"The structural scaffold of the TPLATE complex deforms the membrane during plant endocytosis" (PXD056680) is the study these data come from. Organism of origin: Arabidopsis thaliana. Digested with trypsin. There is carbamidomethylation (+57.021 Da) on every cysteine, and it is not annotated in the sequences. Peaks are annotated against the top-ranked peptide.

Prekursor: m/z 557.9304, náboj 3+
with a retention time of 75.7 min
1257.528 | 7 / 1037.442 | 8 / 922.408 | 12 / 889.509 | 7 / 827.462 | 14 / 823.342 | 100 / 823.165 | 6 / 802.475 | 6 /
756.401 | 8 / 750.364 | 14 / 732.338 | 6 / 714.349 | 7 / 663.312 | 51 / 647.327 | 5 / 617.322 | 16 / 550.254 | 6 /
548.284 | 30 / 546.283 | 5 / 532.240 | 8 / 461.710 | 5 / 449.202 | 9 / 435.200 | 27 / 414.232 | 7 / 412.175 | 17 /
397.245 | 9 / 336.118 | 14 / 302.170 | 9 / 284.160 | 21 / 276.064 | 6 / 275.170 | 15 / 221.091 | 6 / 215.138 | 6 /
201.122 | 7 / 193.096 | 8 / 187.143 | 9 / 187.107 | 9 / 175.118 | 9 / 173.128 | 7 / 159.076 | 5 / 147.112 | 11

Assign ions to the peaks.
147.112 [y1 +K]; 275.170 [y3 +GA]; 435.200 [y4 +C]; 548.284 [y5 +L]; 663.312 [y6 +D]; 823.342 [y7 +C]; 412.175 [y7²⁺]; 922.408 [y8 +V]; 461.710 [y8²⁺]; 1037.442 [y9 +D]; 1257.528 [y11 +GY]; 201.122 [b2 +LS]; 302.170 [b3 +T]; 750.364 [b7]; 284.160 [b3-H2O]; 397.245 [b4-H2O]; 617.322 [b6-H2O]; 173.128 [a2]; 187.143 [int TI-CO]; 193.096 [int GY-CO]; 215.138 [int TI]; 221.091 [int GY]; 276.064 [int CD]; 336.118 [int GYD]; 449.202 [int IGYD]

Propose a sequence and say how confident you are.
LSTIGYDVCDLCGAK
Certainty: high